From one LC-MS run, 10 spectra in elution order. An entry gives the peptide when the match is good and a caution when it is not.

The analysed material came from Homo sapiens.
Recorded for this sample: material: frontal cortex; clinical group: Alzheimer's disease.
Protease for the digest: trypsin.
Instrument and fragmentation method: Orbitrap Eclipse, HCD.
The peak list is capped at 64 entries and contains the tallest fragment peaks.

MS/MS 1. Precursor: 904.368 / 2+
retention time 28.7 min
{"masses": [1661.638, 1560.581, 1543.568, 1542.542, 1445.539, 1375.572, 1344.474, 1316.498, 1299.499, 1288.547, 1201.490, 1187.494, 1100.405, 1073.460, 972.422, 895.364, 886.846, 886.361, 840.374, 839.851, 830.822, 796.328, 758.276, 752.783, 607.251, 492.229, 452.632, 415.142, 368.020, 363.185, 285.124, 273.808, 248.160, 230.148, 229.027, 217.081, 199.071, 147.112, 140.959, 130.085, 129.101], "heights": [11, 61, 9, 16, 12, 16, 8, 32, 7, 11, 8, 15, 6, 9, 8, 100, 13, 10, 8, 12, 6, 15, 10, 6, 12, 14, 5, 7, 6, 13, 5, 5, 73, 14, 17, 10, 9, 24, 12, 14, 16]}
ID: ESSESTNTTIEDEDTK plus a sodium ion in place of a proton (+21.982 Da), site not determined, 0.90
Organism: Homo sapiens
Assignments: [(129.101, "y1-H2O"), (130.085, "y1-NH3"), (147.112, "y1"), (199.071, "b2-H2O"), (217.081, "b2"), (230.148, "y2-H2O"), (248.160, "y2"), (363.185, "y3"), (415.142, "b4-H2O"), (492.229, "y4"), (607.251, "y5"), (758.276, "y6"), (796.328, "y14++"), (839.851, "y15++"), (895.364, "prec-H2O++"), (972.422, "y8"), (1073.460, "y9"), (1187.494, "y10"), (1201.490, "b11"), (1288.547, "y11"), (1299.499, "b12-NH3"), (1316.498, "b12"), (1375.572, "y12"), (1445.539, "b13"), (1542.542, "b14-H2O"), (1543.568, "b14-NH3"), (1560.581, "b14"), (1661.638, "b15")]

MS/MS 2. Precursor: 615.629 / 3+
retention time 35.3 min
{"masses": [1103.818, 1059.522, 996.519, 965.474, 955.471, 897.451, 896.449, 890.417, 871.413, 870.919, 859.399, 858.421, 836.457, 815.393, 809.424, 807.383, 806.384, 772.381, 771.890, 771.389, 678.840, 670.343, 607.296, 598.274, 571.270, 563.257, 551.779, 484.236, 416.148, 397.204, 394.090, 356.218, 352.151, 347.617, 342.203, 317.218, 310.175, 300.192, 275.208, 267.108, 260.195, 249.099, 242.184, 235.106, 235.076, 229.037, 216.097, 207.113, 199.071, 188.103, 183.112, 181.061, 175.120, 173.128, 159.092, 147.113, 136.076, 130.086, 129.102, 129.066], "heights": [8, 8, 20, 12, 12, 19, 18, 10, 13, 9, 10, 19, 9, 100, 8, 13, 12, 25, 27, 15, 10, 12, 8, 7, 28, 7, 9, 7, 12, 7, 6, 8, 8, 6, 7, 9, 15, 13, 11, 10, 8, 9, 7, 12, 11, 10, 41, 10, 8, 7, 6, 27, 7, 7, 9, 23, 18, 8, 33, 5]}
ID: SQSWSR[+14.0157]GSPSTVSSSYK, 0.85
PTMs: methylation on R6 | Bond coverage: 12 of 16 | Organism: Homo sapiens | Residues whose order the peaks leave open: S1-Q2, S5-S8
Assignments: [(129.102, "y1-H2O"), (130.086, "y1-NH3"), (136.076, "imm Y"), (147.113, "y1"), (159.092, "imm W"), (188.103, "a2"), (199.071, "b2-NH3"), (216.097, "b2"), (310.175, "y2"), (397.204, "y3"), (484.236, "y4"), (571.270, "y5"), (670.343, "y6"), (678.840, "y13++"), (771.389, "y7"), (771.890, "y14++"), (806.384, "y15-H2O++"), (815.393, "y15++"), (858.421, "y8"), (870.919, "y16-NH3++"), (871.413, "y16-NH3++ isotope"), (890.417, "b8"), (955.471, "y9")]

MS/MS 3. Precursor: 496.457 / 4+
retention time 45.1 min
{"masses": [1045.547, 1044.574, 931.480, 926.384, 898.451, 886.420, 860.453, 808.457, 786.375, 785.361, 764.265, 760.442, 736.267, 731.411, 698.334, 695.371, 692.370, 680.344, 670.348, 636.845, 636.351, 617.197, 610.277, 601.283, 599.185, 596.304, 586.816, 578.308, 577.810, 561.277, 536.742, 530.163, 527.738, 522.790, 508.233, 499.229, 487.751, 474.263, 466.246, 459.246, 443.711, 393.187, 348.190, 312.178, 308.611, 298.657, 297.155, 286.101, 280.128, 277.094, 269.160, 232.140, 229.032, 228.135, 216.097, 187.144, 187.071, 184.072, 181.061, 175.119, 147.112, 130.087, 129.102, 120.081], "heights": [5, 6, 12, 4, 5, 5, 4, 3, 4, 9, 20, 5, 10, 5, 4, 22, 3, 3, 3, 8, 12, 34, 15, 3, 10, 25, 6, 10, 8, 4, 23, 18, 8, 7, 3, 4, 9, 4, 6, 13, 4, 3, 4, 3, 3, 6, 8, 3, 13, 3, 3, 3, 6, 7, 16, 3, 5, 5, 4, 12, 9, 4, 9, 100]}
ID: C[+39.9949]RDDSFFGETSHNYHK, 0.70
Assignments: [(120.081, "imm F"), (129.102, "y1-H2O"), (130.087, "y1-NH3"), (147.112, "y1"), (187.071, "int(GE)"), (393.187, "y6++"), (443.711, "y7++"), (499.229, "y8-H2O++"), (508.233, "y8++"), (527.738, "y9-H2O++"), (530.163, "b4"), (536.742, "y9++"), (561.277, "y4"), (599.185, "b5-H2O"), (610.277, "y10++"), (617.197, "b5"), (698.334, "y5"), (736.267, "a6"), (764.265, "b6"), (785.361, "y6"), (886.420, "y7")]

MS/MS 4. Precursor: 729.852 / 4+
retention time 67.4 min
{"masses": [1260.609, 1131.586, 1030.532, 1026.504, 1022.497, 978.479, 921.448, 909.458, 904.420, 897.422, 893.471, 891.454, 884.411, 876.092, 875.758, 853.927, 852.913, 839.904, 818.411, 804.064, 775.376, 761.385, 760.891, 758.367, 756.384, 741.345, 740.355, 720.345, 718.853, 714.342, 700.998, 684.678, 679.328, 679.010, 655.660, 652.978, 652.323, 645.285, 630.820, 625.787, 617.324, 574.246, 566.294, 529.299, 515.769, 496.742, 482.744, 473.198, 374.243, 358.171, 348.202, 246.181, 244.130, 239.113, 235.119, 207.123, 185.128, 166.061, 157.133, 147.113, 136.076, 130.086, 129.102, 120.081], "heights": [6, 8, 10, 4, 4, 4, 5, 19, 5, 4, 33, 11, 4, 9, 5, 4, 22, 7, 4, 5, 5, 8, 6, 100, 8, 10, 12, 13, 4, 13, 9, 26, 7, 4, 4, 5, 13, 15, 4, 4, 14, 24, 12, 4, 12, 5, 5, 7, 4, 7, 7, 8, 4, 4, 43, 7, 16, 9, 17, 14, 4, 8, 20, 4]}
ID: LATDKNDP[+15.9949]HLC[+57.0215]DFIETHYLNEQVK, 0.55; LATDKNDPH[+15.9949]LC[+57.0215]DFIETHYLNEQVK, 0.15
The fragments leave the site open.
Assignments under the best match: [(120.081, "imm F"), (129.102, "y1-H2O"), (130.086, "y1-NH3"), (136.076, "imm Y"), (147.113, "y1"), (157.133, "a2"), (185.128, "b2"), (239.113, "int(TH)"), (244.130, "int(DK)"), (246.181, "y2"), (358.171, "int(DKN)"), (374.243, "y3"), (473.198, "int(DKND)"), (515.769, "y8++"), (529.299, "b5"), (566.294, "y9++"), (617.324, "y5"), (630.820, "y10++"), (720.345, "y17+++"), (740.355, "b7-H2O"), (741.345, "b7-NH3"), (758.367, "b7"), (760.891, "y12++"), (818.411, "y13++"), (884.411, "b15-H2O++"), (893.471, "y7"), (1030.532, "y8"), (1131.586, "y9")]

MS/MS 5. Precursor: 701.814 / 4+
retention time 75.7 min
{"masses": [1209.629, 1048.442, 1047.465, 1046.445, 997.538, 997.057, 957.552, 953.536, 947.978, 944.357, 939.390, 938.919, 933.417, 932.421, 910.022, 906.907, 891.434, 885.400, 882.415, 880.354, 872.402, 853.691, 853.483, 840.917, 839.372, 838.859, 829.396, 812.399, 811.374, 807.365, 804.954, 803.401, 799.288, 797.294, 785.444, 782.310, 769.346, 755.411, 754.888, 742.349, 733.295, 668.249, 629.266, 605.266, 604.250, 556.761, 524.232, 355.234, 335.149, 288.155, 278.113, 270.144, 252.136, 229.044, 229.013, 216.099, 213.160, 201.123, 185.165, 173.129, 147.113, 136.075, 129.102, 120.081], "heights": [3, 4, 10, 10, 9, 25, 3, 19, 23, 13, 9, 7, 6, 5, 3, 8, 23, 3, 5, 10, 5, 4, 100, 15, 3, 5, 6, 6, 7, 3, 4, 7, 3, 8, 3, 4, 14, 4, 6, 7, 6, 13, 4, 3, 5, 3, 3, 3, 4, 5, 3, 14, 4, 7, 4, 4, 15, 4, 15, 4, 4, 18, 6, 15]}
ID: AYHEQLSVAEITNAC[+57.0215]FEPANQM[+15.9949]VK + a potassium ion in place of a proton (+37.956 Da) (site open), 0.35
Assignments: [(120.081, "imm F"), (129.102, "y1-H2O"), (136.075, "imm Y"), (147.113, "y1"), (629.266, "b5"), (742.349, "b6"), (782.310, "y13++"), (803.401, "y7"), (811.374, "b7-H2O"), (829.396, "b7"), (838.859, "y14++"), (938.919, "y16++")]

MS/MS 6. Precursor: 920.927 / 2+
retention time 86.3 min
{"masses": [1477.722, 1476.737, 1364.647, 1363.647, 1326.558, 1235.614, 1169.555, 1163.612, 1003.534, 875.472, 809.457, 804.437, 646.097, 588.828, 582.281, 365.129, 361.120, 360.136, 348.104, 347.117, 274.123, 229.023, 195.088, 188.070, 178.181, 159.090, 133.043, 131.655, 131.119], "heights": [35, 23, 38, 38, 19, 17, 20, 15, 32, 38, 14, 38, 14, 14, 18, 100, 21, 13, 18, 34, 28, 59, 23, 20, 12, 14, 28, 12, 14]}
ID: GHPLGATGLAQC[+57.0215]AELC[+57.0215]W, 0.90
PTMs: carbamidomethylation on C12 and carbamidomethylation on C16 | Bond coverage: 7 of 16 | Organism: Homo sapiens | Cleavage: one end was not made by the enzyme | Residues whose order the peaks leave open: G1-H2, P3-L9, A13-E14, C16-W17
Assignments: [(133.043, "imm C(cam)"), (159.090, "imm W"), (195.088, "b2"), (274.123, "int(LC[+57.0215])"), (347.117, "y2-H2O"), (360.136, "int(AQC[+57.0215])"), (361.120, "int(C[+57.0215]AE)"), (365.129, "y2"), (582.281, "b12++"), (804.437, "b9"), (875.472, "b10"), (1003.534, "b11"), (1363.647, "b14"), (1364.647, "b14 isotope"), (1476.737, "b15")]

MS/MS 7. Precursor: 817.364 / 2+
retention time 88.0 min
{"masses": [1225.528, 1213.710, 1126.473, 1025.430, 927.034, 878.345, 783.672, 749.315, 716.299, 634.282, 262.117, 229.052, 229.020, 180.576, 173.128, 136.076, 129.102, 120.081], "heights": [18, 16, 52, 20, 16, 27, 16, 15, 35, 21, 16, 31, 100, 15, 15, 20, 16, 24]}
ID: GFGFVTFEN[+0.9840]SADADR, 0.90
PTMs: deamidation on N9 | Bond coverage: 7 of 14 | Residues whose order the peaks leave open: G1-G3, S10-R15
Assignments: [(120.081, "imm F"), (262.117, "b3"), (634.282, "y6"), (749.315, "y7"), (878.345, "y8"), (1025.430, "y9"), (1126.473, "y10"), (1225.528, "y11")]

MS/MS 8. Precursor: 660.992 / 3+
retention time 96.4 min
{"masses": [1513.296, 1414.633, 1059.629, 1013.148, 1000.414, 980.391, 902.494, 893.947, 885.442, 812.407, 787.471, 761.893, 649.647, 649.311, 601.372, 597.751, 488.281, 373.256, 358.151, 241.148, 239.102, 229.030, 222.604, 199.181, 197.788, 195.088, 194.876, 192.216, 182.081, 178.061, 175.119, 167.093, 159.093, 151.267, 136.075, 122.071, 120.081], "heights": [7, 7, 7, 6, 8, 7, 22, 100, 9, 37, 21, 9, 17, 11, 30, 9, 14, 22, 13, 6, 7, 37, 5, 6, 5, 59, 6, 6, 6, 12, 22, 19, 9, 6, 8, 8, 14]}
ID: GHYTEGAELVDSVLDVVR with a sodium ion in place of a proton (+21.982 Da) (unlocalised), 0.90
Assignments: [(136.075, "imm Y"), (167.093, "a2"), (175.119, "y1"), (195.088, "b2"), (358.151, "b3"), (373.256, "y3"), (488.281, "y4"), (597.751, "b11++"), (601.372, "y5"), (761.893, "y14++"), (787.471, "y7"), (812.407, "y15++"), (885.442, "y16-NH3++"), (893.947, "y16++"), (902.494, "y8"), (980.391, "b9")]

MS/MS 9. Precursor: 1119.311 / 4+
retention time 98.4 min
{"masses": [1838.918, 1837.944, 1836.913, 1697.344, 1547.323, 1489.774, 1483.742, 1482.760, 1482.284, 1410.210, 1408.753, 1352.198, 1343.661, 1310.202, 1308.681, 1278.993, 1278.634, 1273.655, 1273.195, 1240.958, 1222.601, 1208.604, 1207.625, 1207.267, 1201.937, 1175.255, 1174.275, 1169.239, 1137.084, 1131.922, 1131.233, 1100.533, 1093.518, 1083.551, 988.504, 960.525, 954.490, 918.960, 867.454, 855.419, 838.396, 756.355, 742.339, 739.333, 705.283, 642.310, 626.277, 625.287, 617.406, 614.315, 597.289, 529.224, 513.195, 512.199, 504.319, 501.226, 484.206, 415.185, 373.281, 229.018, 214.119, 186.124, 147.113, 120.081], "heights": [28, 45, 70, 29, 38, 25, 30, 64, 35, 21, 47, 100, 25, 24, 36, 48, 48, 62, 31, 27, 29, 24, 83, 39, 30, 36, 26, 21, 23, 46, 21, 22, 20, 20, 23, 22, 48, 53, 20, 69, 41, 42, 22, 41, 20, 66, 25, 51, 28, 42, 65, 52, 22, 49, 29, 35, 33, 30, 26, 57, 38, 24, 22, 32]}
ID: LGEDNINVVEGNEQFISASK[+57.0215]SIVHPSYNSNTLNNDIMLIK, 0.35
Assignments: [(120.081, "imm F"), (147.113, "y1"), (186.124, "int(NV-CO)"), (214.119, "int(NV)"), (373.281, "y3"), (415.185, "b4"), (504.319, "y4"), (512.199, "b5-NH3"), (529.224, "b5"), (614.315, "a6"), (617.406, "y5"), (625.287, "b6-NH3"), (642.310, "b6"), (739.333, "b7-NH3"), (756.355, "b7"), (838.396, "b8-NH3"), (855.419, "b8"), (918.960, "y16++"), (954.490, "b9"), (960.525, "y8"), (988.504, "y26+++"), (1083.551, "b10"), (1131.233, "y30+++"), (1137.084, "y20++"), (1207.267, "y32+++"), (1308.681, "y23++"), (1343.661, "y24-NH3++"), (1352.198, "y24++"), (1408.753, "y25++"), (1482.284, "y26++"), (1489.774, "y13"), (1836.913, "y16")]

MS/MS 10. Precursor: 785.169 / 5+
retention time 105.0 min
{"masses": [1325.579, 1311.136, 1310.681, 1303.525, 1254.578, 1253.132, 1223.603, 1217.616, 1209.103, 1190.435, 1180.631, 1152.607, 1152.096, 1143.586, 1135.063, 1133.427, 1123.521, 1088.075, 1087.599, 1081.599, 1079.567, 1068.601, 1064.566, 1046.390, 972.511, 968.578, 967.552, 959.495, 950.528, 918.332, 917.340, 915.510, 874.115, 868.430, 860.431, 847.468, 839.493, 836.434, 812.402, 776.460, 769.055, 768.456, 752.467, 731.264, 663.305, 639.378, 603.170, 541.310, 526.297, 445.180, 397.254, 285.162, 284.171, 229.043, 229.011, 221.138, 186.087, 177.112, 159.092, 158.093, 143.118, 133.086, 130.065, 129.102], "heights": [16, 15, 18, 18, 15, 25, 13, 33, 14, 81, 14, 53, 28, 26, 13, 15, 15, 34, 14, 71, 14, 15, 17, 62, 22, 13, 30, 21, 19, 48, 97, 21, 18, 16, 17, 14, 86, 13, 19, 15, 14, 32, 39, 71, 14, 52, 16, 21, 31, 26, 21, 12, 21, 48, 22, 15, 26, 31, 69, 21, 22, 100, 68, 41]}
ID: KPDC[+57.0215]DDWESGLNAMEC[+57.0215]ALHLEK[+27.9949]NVNQSLLELHK, 0.85
PTMs: carbamidomethylation on C4, carbamidomethylation on C16 and formylation on K22 | Bond coverage: 18 of 32 | Organism: Homo sapiens | Residues whose order the peaks leave open: K1-D6, E15-L18, H19-V24, H32-K33
Assignments: [(129.102, "y1-H2O"), (158.093, "int(NA-CO)"), (159.092, "imm W"), (186.087, "int(NA)"), (284.171, "y2"), (397.254, "y3"), (526.297, "y4"), (541.310, "y9++"), (603.170, "int(PDC[+57.0215]DD)"), (639.378, "y5"), (731.264, "b6"), (752.467, "y6"), (839.493, "y7"), (915.510, "y15++"), (917.340, "b7"), (950.528, "y8-NH3"), (959.495, "y25+++"), (967.552, "y8"), (1046.390, "b8"), (1064.566, "y9-NH3"), (1081.599, "y9"), (1133.427, "b9"), (1143.586, "y19-NH3++"), (1152.096, "y19++"), (1152.607, "y19++ isotope"), (1190.435, "b10"), (1209.103, "y20-NH3++"), (1217.616, "y20++"), (1253.132, "y21++"), (1303.525, "b11")]